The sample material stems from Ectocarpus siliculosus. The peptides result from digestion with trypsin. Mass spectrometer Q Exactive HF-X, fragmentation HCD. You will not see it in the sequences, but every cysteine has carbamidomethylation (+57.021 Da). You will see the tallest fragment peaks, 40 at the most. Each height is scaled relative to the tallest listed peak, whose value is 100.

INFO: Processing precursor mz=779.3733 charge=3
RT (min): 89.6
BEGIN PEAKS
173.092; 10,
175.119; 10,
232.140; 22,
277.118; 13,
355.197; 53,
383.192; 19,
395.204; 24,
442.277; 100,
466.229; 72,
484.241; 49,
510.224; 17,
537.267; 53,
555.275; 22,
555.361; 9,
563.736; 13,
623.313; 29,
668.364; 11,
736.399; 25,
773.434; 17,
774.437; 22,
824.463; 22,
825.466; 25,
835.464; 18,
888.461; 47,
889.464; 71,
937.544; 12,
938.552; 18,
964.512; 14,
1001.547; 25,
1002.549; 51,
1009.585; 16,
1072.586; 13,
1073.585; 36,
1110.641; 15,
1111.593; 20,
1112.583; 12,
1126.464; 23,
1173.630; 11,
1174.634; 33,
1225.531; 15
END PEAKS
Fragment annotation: y1 +R (175.12) | y2 +G (232.14) | y3 +Y (395.20) | y5 +LD (623.31) | y6 +L (736.40) | y7 +V (835.46) | y8 +E (964.51) | b10 (1126.46) | b10^2 (563.74) | b11 +V (1225.53)
Suggested sequence: NAHSVETEEEVFEVLLDYGR
Chance of being right: 99%
Modified residues: none
Molecular formula: C102H154N26O37
Calculated mass: 2335.0968 Da
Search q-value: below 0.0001
Protein: Mannitol 1-phosphate dehydrogenase, partial (MPDH3, D7G793)
Location: 326-345
Species: Ectocarpus siliculosus
Precursor neutral mass: 2335.098 Da